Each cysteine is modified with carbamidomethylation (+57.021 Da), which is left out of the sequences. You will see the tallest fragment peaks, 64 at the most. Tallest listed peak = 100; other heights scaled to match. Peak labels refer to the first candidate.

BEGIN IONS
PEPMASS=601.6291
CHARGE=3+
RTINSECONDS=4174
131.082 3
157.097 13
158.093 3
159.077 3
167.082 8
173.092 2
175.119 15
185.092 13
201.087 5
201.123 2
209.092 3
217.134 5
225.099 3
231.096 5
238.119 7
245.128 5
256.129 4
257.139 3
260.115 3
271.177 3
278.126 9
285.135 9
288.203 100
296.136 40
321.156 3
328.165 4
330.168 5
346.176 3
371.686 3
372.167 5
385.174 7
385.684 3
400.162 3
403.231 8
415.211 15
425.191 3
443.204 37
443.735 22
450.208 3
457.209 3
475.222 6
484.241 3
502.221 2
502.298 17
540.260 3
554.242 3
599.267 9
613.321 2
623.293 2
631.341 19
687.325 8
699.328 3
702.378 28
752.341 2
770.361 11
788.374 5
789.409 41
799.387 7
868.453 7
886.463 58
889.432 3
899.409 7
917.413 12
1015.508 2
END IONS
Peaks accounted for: 175.119 (y(1)), 288.203 (y(2)), 403.231 (y(3)), 502.298 (y(4)), 631.341 (y(5)), 702.378 (y(6)), 789.409 (y(7)), 886.463 (y(8)), 443.735 (y(8)²⁺), 1015.508 (y(9)), 159.077 (b(2)), 296.136 (b(3)), 443.204 (b(4)), 540.260 (b(5)), 687.325 (b(6)), 788.374 (b(7)), 917.413 (b(8)), 158.093 (y(1)-NH3), 271.177 (y(2)-NH3), 868.453 (y(8)-H2O), 278.126 (b(3)-H2O), 425.191 (b(4)-H2O), 770.361 (b(7)-H2O), 385.684 (b(7)-H2O²⁺), 899.409 (b(8)-H2O), 450.208 (b(8)-H2O²⁺), 131.082 (a(2)), 415.211 (a(4)), 157.097 (int. PS-CO), 167.082 (int. PS-H2O), 173.092 (int. AE-CO), 185.092 (int. PS), 201.087 (int. AE), 217.134 (int. FP-CO), 225.099 (int. SH), 231.096 (int. TE), 238.119 (int. PSA-H2O), 245.128 (int. FP), 256.129 (int. PSA), 257.139 (int. HF-CO), 285.135 (int. HF), 328.165 (int. PFT-H2O), 346.176 (int. PFT), 372.167 (int. SHF), 385.174 (int. EPSA), 475.222 (int. PFTE), 484.241 (int. PSAEV), 599.267 (int. PSAEVD)
Candidate: ASHFPFTEPSAEVDIR (confidence 0.99)
Modified residues: none
Chemical formula: C81H119N21O26
Calculated mass: 1801.8635 Da
Precursor error: +1.1 ppm
Bonds covered: 14 of 15
Source protein: Phenylalanine--tRNA ligase alpha subunit (pheS, A1B4B8)
Organism: Paracoccus denitrificans
Precursor neutral mass: 1801.865 Da
Residues the ladder does not order: A1-S2

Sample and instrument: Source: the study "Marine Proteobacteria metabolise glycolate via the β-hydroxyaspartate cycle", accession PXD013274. The biological source of the sample is Paracoccus denitrificans PD1222. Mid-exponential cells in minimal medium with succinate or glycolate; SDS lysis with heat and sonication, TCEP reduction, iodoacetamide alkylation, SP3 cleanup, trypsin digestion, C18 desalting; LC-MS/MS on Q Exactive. Proteins were proteolysed with trypsin. Measured on Q Exactive.